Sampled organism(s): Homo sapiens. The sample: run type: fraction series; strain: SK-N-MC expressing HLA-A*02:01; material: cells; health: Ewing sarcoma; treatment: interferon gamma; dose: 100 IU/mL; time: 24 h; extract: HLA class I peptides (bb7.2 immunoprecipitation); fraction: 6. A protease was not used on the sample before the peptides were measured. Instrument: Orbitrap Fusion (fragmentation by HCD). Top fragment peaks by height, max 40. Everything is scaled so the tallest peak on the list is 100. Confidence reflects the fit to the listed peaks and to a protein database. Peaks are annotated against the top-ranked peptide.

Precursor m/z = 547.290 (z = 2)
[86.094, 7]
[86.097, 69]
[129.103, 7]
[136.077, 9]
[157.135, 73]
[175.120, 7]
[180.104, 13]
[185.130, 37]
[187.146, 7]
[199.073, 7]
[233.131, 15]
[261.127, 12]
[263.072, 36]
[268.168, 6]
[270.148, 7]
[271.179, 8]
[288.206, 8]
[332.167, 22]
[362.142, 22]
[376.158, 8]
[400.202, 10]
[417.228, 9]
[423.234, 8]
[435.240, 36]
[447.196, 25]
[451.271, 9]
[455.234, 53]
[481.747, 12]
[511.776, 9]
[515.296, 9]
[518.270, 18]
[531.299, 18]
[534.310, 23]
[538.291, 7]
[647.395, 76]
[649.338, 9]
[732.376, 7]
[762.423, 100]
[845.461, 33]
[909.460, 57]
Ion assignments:
immonium L/I	86.097
immonium Y	136.077
a2	157.135
b2	185.130
LM(+15.99) internal	261.127
M(+15.99)D internal	263.072
b3-64	268.168
y2-17	271.179
y2	288.206
b3	332.167
M(+15.99)DV internal	362.142
LM(+15.99)D internal	376.158
PYR internal	417.228
y7-64^2	423.234
b4	447.196
y3	451.271
y7^2	455.234
b8^2	481.747
y8^2	511.776
prec-64^2	515.296
y4-17	531.299
prec-18^2	538.291
y5	647.395
y6	762.423
y7-64	845.461
y7	909.460
Ranked matches: {"ALM(+15.99)DVPYRL": "very strong"}
Molecular formula: C49H80N12O14S
Calculated mass: 1092.5638 Da
Matched intensity: 81%
From protein: Glycogen debranching enzyme (AGL, P35573)
Position in protein: 1062-1070
Neutral mass: 1092.565 Da